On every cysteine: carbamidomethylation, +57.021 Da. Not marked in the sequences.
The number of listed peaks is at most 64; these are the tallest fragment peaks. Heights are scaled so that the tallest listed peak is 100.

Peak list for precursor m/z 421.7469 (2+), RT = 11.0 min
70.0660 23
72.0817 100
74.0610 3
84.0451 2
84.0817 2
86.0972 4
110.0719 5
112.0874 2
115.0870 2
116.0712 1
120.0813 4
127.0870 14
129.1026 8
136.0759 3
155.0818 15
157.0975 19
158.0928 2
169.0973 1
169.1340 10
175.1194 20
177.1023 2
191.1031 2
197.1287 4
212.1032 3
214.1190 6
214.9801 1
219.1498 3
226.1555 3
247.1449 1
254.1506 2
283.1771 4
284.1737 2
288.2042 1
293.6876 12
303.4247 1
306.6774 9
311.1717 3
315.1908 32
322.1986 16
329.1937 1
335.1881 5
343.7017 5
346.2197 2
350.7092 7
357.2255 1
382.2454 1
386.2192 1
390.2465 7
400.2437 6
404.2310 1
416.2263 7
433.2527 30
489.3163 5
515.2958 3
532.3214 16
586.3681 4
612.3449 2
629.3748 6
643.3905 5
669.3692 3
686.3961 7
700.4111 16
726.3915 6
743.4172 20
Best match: VGGPVSK[+43.0058]R (strong)
Modified residues: carbamylation on K7 | Error: +2.7 ppm | Explained intensity: 76% | Observed mass: 841.479 Da
Explained peaks:
175.12,y(1) +R
346.22,y(2) +K[+43.0058]
433.25,y(3) +S
532.32,y(4) +V
629.37,y(5) +P
315.19,y(5)^2
686.40,y(6) +G
343.70,y(6)^2
743.42,y(7) +G
157.10,b(2) +VG
214.12,b(3) +G
311.17,b(4) +P
158.09,y(1)-NH3
329.19,y(2)-NH3
416.23,y(3)-NH3
515.30,y(4)-NH3
612.34,y(5)-NH3
306.68,y(5)-NH3^2
669.37,y(6)-NH3
335.19,y(6)-NH3^2
726.39,y(7)-NH3
129.10,a(2)
283.18,a(4)
127.09,int(GP-CO)
155.08,int(GP)
169.13,int(PV-CO)
197.13,int(PV)
212.10,int(GGP)
254.15,int(GPV)
70.07,P immonium
72.08,V immonium
112.09,R-NH3 immonium

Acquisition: Sample species: Candidatus Nitrospira inopinata. The proteins had been digested by trypsin. Fragmentation was carried out by HCD, with Q Exactive HF as the instrument.